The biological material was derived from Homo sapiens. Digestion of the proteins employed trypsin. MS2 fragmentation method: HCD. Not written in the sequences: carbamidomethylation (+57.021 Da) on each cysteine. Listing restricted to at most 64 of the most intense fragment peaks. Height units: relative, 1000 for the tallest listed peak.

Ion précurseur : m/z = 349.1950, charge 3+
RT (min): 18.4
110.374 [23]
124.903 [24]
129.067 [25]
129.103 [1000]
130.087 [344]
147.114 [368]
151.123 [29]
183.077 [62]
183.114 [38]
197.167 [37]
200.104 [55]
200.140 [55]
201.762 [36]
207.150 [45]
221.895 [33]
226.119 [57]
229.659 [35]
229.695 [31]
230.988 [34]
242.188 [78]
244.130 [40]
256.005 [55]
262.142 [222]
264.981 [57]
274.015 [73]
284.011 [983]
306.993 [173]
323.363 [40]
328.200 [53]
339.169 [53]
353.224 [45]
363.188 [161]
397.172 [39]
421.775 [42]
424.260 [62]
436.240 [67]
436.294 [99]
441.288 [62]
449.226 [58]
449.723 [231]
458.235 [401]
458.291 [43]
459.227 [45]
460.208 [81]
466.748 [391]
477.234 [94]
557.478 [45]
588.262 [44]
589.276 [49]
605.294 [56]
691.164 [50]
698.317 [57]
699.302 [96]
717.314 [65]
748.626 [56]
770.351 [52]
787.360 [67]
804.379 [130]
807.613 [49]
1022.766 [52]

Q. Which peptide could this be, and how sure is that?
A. LKAQQNTDK - 99%

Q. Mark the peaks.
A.
  129.10 y1-H2O+
  458.24 y8-NH3++
  466.75 y8++
  147.11 y1+
  130.09 y1-NH3+
  262.14 y2+
  363.19 y3+
  477.23 y4+
  460.21 y4-NH3+
  242.19 b2+
  787.36 y7-NH3+
  424.26 b4-NH3+
  441.29 b4+
  605.29 y5+
  328.20 KAQ internal
  459.23 y4-H2O+
  588.26 y5-NH3+
  244.13 y2-H2O+

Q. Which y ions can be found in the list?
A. y1, y2, y3, y4, y5 and y8.

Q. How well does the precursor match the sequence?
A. With a calculated m/z of 349.1927, the error comes to +6.5 ppm.